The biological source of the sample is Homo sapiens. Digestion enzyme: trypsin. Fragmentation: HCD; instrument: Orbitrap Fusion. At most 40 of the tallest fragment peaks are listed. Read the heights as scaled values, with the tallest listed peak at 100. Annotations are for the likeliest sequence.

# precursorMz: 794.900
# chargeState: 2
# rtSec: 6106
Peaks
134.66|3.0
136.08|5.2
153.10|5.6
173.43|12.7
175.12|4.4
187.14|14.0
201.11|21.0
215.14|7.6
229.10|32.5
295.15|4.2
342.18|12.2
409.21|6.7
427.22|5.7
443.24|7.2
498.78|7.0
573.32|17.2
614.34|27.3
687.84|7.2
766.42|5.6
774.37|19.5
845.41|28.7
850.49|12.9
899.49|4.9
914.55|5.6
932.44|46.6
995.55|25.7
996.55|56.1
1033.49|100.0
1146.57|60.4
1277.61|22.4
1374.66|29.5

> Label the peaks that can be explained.
| m/z | ion |
|---|---|
| 175.12 | y1 |
| 614.34 | y5 |
| 774.37 | y6 |
| 845.41 | y7 |
| 932.44 | y8 |
| 1033.49 | y9 |
| 1146.57 | y10 |
| 1277.61 | y11 |
| 1374.66 | y12 |
| 687.84 | y12(2+) |
| 215.14 | b2 |
| 443.24 | b4 |
| 187.14 | a2 |
| 201.11 | int. PM-28 |
| 229.10 | int. PM |
| 342.18 | int. LPM |

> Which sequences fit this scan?
TLPMLTSAC(+57.02)PGWVR 99%